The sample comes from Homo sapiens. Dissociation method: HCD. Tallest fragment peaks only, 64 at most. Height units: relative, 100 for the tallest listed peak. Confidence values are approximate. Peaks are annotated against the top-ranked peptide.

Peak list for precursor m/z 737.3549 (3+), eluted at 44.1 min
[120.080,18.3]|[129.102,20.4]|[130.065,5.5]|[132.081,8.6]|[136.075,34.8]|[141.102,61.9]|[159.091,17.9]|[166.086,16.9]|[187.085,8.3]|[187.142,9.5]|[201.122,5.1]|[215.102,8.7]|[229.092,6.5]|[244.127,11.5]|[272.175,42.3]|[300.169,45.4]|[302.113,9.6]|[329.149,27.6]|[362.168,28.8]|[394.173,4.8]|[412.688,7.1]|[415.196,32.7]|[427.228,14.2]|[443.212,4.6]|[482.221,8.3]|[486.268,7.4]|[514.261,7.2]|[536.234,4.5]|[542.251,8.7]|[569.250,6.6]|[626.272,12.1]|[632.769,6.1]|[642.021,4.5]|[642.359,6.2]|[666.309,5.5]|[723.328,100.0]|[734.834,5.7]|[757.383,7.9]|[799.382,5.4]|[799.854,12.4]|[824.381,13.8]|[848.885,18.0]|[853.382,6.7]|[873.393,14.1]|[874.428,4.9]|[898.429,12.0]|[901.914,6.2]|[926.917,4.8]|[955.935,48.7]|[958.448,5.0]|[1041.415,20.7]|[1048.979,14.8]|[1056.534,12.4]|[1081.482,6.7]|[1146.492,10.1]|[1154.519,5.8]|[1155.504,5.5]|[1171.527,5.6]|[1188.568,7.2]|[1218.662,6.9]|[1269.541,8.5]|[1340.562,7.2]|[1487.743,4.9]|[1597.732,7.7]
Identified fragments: 482.221 = y(4); 569.250 = y(5) +S; 626.272 = y(6) +G; 723.328 = y(7) +P; 362.168 = y(7)++; 824.381 = y(8) +T; 412.688 = y(8)++; 1041.415 = y(10) +GC[Carbamidomethyl]; 1154.519 = y(11) +I; 1269.541 = y(12) +D; 1340.562 = y(13) +A; 734.834 = y(14)++ +K; 1597.732 = y(15) +E; 848.885 = y(16)++ +V; 898.429 = y(17)++ +V; 955.935 = y(18)++ +D; 1048.979 = y(19)++ +W; 300.169 = b(2) +IW; 415.196 = b(3) +D; 514.261 = b(4) +V; 1056.534 = b(9); 1487.743 = b(13); 427.228 = b(7)-NH3++; 272.175 = a(2); 486.268 = a(4); 215.102 = internal-DV; 244.127 = internal-KD; 302.113 = internal-WD; 443.212 = internal-DVVE; 542.251 = internal-PGSGKD; 136.075 = immonium Y; 159.091 = immonium W
Leading candidate: IWDVVEKADIGC[Carbamidomethyl]TPGSGKDY
Chance of being right: 99%
PTMs: carbamidomethylation on C12; Molecular formula: C97H148N24O33S; Theoretical neutral mass: 2209.0361 Da; Error: +3.0 ppm; Explained intensity: 64%; Backbone bonds with an ion: 15 of 19; Observed mass: 2209.043 Da; Order taken from the database: G11-C12, G17-Y20